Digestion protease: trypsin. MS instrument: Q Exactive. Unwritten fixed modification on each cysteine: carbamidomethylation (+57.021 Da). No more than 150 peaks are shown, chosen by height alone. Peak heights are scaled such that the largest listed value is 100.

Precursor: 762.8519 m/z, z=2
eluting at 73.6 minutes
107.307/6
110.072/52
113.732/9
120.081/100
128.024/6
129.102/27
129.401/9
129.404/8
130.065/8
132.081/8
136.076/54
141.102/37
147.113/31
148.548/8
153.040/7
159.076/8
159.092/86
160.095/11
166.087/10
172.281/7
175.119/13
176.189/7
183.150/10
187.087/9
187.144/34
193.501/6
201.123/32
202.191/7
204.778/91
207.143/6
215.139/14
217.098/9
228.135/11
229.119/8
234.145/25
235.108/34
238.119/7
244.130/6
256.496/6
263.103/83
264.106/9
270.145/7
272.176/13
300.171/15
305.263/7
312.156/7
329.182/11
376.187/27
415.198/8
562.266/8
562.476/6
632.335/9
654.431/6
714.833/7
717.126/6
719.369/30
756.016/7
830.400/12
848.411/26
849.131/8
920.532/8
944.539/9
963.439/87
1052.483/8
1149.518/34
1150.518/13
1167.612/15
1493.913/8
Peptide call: FDLWDESGNNLSK
P(correct): 99%
Modified residues: none; Elemental formula: C67H97N17O24; Precursor mass error: +0.0 ppm; Matched intensity: 56%; Observed mass: 1523.689 Da; Residues whose order the peaks leave open: F1-D2, G8-L11
Fragment annotation:
immonium F: 120.081
y1-H2O: 129.102
y1: 147.113
immonium W: 159.092
immonium W+i: 160.095
LS internal: 201.123
NL internal: 228.135
DL internal: 229.119
y2: 234.145
a2: 235.108
b2: 263.103
b2+i: 264.106
LW-CO internal: 272.176
LW internal: 300.171
b3: 376.187
DLW internal: 415.198
b4: 562.266
y6: 632.335
y7: 719.369
y8-H2O: 830.400
y8: 848.411
y9: 963.439
y10: 1149.518
y10+i: 1150.518